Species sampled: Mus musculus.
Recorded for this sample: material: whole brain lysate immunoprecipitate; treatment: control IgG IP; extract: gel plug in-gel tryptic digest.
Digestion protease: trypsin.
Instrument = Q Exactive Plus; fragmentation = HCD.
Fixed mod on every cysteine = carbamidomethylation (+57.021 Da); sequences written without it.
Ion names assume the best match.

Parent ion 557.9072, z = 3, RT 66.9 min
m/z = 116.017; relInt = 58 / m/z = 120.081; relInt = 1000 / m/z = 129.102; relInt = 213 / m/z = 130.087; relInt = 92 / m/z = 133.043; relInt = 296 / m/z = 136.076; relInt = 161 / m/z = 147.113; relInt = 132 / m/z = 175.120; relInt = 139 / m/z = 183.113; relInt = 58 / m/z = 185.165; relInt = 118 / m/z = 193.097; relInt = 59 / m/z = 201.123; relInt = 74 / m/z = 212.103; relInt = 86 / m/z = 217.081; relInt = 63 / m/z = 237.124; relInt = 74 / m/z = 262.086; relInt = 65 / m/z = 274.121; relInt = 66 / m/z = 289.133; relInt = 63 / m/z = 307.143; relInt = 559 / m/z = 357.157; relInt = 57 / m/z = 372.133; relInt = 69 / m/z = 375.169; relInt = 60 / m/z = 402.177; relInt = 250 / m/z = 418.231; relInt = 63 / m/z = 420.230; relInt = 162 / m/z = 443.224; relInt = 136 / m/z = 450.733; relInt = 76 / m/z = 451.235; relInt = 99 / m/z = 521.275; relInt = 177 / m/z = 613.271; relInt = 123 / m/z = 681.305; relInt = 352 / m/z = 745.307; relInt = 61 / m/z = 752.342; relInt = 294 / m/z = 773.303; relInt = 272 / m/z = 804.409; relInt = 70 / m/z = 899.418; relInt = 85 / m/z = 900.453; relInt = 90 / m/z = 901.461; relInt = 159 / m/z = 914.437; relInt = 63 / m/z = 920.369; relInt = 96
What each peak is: 120.081 = F immonium, 129.102 = y(1)-H2O, 130.087 = y(1)-NH3, 133.043 = C(cam) immonium, 136.076 = Y immonium, 147.113 = y(1), 212.103 = int(PN), 237.124 = a(2), 262.086 = int(CT), 274.121 = int(IC), 289.133 = y(2)-H2O, 307.143 = y(2), 357.157 = int(CTI-H2O), 372.133 = int(PNC), 375.169 = int(CTI), 402.177 = b(3), 420.230 = y(3), 521.275 = y(4), 613.271 = b(5), 681.305 = y(5), 745.307 = a(6), 752.342 = y(6), 773.303 = b(6), 899.418 = y(7), 920.369 = b(7)
Top hit: TYHPNCFACTICK (firm)
Modifications: only the fixed ones; Matched intensity: 79%; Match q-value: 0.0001; Neutral mass: 1670.700 Da